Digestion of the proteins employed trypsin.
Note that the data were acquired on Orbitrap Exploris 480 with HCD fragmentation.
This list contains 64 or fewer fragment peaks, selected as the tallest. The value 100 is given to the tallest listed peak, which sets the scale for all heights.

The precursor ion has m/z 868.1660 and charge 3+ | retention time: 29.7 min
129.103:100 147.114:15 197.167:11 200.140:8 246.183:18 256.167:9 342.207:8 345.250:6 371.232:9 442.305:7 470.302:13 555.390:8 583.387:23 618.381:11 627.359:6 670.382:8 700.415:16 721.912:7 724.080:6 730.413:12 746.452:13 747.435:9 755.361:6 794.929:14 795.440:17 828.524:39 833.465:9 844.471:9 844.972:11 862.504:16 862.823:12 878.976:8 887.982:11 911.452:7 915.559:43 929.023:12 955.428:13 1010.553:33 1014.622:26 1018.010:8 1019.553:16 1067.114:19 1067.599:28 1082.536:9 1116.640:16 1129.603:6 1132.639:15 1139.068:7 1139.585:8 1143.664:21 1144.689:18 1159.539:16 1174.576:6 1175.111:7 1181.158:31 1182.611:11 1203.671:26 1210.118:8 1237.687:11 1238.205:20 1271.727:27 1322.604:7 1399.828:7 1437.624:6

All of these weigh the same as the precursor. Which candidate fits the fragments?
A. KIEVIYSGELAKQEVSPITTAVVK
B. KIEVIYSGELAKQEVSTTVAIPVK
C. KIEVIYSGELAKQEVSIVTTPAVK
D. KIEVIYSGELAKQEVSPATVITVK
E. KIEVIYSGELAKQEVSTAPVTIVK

A
b and y ions that find a matching peak: 30 for A, 27 for B, 27 for C, 27 for D and 27 for E.

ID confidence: 0.99
Labelled peaks:
m/z 129.103: y1-H2O
m/z 147.114: y1
m/z 200.140: int AK
m/z 246.183: y2
m/z 342.207: int IEV
m/z 345.250: y3
m/z 371.232: b3
m/z 442.305: a4
m/z 470.302: b4
m/z 555.390: a5
m/z 583.387: b5
m/z 618.381: y6
m/z 627.359: y12-H2O²⁺
m/z 700.415: y13²⁺
m/z 721.912: b13-NH3²⁺
m/z 730.413: b13²⁺
m/z 746.452: b6
m/z 794.929: b14²⁺
m/z 828.524: y8
m/z 833.465: b7
m/z 844.471: b15²⁺
m/z 844.972: b15²⁺ 13C
m/z 862.504: prec-NH3³⁺
m/z 878.976: b16-H2O²⁺
m/z 887.982: b16²⁺
m/z 915.559: y9
m/z 929.023: y18²⁺
m/z 1010.553: y19²⁺
m/z 1014.622: y10
m/z 1019.553: b9
m/z 1067.114: y20²⁺
m/z 1116.640: y21²⁺
m/z 1129.603: b21²⁺
m/z 1132.639: b10
m/z 1143.664: y11
m/z 1181.158: y22²⁺
m/z 1203.671: b11
m/z 1237.687: y23²⁺
m/z 1271.727: y12
m/z 1399.828: y13